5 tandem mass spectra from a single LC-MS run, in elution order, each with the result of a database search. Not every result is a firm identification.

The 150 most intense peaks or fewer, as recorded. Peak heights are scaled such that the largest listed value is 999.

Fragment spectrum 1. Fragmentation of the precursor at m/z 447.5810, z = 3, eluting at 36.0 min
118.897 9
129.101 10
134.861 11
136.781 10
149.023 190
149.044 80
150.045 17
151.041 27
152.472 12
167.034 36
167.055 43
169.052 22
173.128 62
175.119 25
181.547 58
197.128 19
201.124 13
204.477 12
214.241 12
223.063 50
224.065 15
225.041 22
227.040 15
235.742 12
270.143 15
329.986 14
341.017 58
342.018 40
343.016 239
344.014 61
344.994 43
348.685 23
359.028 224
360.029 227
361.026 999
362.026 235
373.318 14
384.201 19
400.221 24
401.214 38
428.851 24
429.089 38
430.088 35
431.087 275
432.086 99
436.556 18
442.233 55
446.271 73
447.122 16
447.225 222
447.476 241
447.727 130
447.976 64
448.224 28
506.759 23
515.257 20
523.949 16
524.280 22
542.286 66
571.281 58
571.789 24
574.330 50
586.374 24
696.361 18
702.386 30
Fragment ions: y1 (175.119), b2-NH3 (270.143), b7^2 (348.685), b8^2 (384.201), y8^2 (400.221), b5-H2O (524.280), b5 (542.286), y5 (574.330), b7 (696.361), y7 (702.386)
Sequence: (cam)-TKTPGPGAQSALR
Conf.: 25%
Alternative assignments: TK(cam)TPGPGAQSALR 15%
The doubt is over which residue is modified.

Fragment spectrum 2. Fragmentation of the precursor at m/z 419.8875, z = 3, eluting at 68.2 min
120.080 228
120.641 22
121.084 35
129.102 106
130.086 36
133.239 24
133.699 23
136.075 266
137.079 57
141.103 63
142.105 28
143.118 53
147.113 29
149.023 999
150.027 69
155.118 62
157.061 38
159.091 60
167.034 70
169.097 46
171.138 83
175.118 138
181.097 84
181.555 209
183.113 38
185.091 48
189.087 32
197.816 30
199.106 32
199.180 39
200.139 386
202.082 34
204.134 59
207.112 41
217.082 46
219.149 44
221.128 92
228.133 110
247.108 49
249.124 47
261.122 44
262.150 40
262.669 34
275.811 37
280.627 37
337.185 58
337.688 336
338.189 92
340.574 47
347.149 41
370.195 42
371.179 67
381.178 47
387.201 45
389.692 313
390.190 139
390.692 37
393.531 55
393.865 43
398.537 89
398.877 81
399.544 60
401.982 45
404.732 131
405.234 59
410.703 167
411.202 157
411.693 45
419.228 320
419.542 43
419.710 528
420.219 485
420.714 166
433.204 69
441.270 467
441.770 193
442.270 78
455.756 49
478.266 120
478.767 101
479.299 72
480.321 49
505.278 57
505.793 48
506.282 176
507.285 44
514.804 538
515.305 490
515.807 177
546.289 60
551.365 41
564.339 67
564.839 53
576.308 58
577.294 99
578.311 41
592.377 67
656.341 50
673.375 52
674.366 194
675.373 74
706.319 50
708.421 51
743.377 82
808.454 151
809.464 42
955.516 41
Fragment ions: Imm-F (120.080), Imm-F+i (121.084), y1-H2O (129.102), y1-NH3 (130.086), y1 (147.113), b2 (202.082), y6^2 (404.732), y6^2+i (405.234), y7^2 (478.266), y7^2+i (478.767), y3 (479.299), y4 (592.377), y6 (808.454), y6+i (809.464), y7 (955.516)
Sequence: NSTFSELFK(cam)K
Conf.: 35%

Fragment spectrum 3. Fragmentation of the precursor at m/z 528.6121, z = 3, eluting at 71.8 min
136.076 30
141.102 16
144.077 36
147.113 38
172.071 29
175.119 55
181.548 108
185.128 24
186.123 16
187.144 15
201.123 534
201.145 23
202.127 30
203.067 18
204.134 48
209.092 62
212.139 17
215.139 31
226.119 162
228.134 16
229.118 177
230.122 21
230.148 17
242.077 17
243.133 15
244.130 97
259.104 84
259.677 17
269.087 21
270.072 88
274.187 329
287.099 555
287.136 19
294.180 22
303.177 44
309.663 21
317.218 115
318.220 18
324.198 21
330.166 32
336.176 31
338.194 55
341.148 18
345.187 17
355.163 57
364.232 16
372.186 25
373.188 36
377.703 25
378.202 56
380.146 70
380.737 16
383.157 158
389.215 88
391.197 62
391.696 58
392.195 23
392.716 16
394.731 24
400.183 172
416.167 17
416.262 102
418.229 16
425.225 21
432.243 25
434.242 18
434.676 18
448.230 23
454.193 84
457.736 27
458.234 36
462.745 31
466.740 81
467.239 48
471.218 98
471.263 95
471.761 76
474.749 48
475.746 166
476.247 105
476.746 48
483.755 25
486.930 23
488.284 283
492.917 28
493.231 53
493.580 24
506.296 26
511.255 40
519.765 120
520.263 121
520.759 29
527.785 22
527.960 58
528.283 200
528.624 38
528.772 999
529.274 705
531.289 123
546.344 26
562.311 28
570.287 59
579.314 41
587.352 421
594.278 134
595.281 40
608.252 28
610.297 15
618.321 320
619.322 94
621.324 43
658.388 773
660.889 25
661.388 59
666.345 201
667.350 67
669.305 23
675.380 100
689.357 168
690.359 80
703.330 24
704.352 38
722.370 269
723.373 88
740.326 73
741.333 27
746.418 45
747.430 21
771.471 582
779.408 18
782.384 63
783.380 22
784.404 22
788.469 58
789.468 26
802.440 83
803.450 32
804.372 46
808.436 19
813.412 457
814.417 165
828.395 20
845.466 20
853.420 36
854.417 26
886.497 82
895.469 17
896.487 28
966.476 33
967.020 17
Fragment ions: y1 (175.119), y2 (303.177), y5^2 (309.663), y6-H2O^2 (336.176), y6^2 (345.187), y7-H2O^2 (392.716), y3 (416.262), y8-NH3^2 (457.736), b8-H2O^2 (474.749), b8^2 (483.755), y4 (531.289), y5 (618.321), y5+i (619.322), y6 (689.357), y6+i (690.359), b6 (782.384), y7 (802.440), y7+i (803.450), b7 (895.469)
Sequence: ILH(ox)C(cam)LELASDIQR
Conf.: 35%

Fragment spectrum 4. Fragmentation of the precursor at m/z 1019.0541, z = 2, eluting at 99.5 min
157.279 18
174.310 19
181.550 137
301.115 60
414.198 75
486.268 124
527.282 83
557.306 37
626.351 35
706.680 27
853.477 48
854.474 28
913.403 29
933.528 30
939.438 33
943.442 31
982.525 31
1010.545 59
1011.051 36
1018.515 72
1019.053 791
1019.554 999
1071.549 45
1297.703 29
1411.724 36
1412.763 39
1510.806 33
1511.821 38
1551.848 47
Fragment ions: b2 (301.115), b3 (414.198), y4 (486.268), b4 (527.282), y5 (557.306), b5 (626.351), b7 (853.477), b7+i (854.474), y8 (943.442), precursor-NH3^2 (1010.545), precursor-NH3^2+i (1011.051), precursor^2 (1019.053), precursor^2+i (1019.554), y9 (1071.549), y11 (1297.703), y13 (1510.806), y13+i (1511.821), b13 (1551.848)
Sequence: (cam)-DQLIVNLLKEEQAPQNK
Conf.: 65%
Alternative assignments: D(cam)QLIVNLLKEEQAPQNK 5%
The doubt is over which residue is modified.

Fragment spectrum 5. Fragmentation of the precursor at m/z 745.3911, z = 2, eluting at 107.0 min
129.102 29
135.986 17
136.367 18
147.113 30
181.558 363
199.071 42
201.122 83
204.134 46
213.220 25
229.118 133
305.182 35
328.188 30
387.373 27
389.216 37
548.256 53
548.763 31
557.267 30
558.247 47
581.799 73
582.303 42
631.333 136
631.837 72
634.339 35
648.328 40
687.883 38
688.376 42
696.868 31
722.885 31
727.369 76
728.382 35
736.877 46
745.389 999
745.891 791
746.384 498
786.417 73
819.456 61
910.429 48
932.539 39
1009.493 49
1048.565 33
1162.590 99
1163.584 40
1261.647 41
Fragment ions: y1-H2O (129.102), y1 (147.113), a2 (201.122), y2 (204.134), b2 (229.118), y3 (305.182), b3 (328.188), y10^2 (581.799), y10^2+i (582.303), y11^2 (631.333), y11^2+i (631.837), y6 (634.339), y12^2 (687.883), precursor-NH3^2 (736.877), precursor^2 (745.389), precursor^2+i (745.891), y7 (819.456), y8 (932.539), y10 (1162.590), y10+i (1163.584), y11 (1261.647)
Sequence: DLVDDLK(cam)SELTGK
Conf.: 75%

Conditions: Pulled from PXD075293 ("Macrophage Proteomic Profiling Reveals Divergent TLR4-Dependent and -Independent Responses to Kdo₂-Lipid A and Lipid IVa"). Organism: Mus musculus. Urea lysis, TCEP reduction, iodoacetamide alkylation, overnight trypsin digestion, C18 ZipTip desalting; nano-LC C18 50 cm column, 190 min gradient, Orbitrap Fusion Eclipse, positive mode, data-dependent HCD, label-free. Sample conditions: strain: immortalized bone-marrow-derived macrophages (iBMDM); material: cells; genotype: wild type; treatment: Pam3CSK4 priming then transfected Kdo2-lipid A (double stimulation); time: 6 h priming then 24 h transfection. Digestion: trypsin. Fragmented using HCD.